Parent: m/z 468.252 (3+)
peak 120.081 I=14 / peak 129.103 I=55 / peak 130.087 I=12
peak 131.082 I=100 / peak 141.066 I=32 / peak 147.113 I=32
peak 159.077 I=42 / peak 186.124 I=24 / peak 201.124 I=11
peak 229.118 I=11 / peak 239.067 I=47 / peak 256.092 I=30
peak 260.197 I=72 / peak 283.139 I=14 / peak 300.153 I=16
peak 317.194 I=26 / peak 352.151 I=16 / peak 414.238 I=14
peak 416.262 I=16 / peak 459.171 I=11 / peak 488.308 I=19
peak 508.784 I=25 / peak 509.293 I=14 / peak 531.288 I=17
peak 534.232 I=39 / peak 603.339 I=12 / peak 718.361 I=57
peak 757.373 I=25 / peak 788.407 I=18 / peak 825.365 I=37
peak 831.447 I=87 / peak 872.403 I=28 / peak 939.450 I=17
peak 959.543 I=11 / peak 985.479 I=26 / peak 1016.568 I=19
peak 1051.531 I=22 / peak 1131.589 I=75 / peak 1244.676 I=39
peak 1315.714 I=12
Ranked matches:
1. SALDGKIDDLDLK	very high
Modifications: none; Elemental formula: C60H103N15O23; Calculated monoisotopic mass: 1401.7351 Da; Matched intensity: 66%; Backbone bonds with an ion: 11 of 12; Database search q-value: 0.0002; Order taken from the database: L10-D11
Fragment annotation: 147.11 y1, 260.20 y2, 488.31 y4, 603.34 y5, 718.36 y6, 831.45 y7, 959.54 y8, 1016.57 y9, 508.78 y9 2+, 1131.59 y10, 1244.68 y11, 1315.71 y12, 159.08 b2, 129.10 y1-H2O, 130.09 y1-NH3, 141.07 b2-H2O, 131.08 a2, 186.12 int. GK, 201.12 int. LD-CO, 229.12 int. LD, 300.15 int. ALD, 414.24 int. LDGK, 459.17 int. DDLD

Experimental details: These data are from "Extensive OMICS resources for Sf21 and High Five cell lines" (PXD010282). Species listed for the study: Spodoptera frugiperda and Trichoplusia ni. The sample: strain: High Five; material: cells; extract: tryptic peptides, high pH reversed-phase prefractionated; method: MaxQuant Andromeda peak list, HCD FTMS. Enzymatic digestion was performed using trypsin. Charge deconvolution was applied to those fragments whose charge was readable.